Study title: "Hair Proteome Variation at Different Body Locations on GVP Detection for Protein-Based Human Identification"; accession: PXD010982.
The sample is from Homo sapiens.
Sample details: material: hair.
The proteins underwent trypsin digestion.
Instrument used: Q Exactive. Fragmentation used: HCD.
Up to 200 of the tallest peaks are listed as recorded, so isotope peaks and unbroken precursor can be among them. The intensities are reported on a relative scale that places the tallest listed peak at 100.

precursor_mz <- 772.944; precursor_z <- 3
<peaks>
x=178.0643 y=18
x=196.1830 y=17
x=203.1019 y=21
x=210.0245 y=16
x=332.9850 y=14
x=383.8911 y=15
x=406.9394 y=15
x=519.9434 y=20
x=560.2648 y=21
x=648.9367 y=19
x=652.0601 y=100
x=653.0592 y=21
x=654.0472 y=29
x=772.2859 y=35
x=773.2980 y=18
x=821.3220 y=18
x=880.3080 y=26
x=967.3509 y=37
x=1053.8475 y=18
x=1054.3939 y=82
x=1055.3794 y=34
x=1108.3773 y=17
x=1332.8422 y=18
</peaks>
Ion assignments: 1054.3939 -> y8; 967.3509 -> y7; 880.3080 -> y6; 560.2648 -> y4; 203.1019 -> b2; 1108.3773 -> y17 2+
Peptide call: TTC[Carbamidomethyl]C[Carbamidomethyl]HPSC[Carbamidomethyl]C[Carbamidomethyl]VSSC[Carbamidomethyl]C[Carbamidomethyl]RPQC[Carbamidomethyl]
ID confidence: good, 90%
Elemental formula: C84H137N31O32S7 | Monoisotopic mass: 2315.8091 Da | Explained intensity: 33% | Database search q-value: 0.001 | Peptide ends: one end was not made by the enzyme | Residues the ladder does not order: C3-V10, R15-C18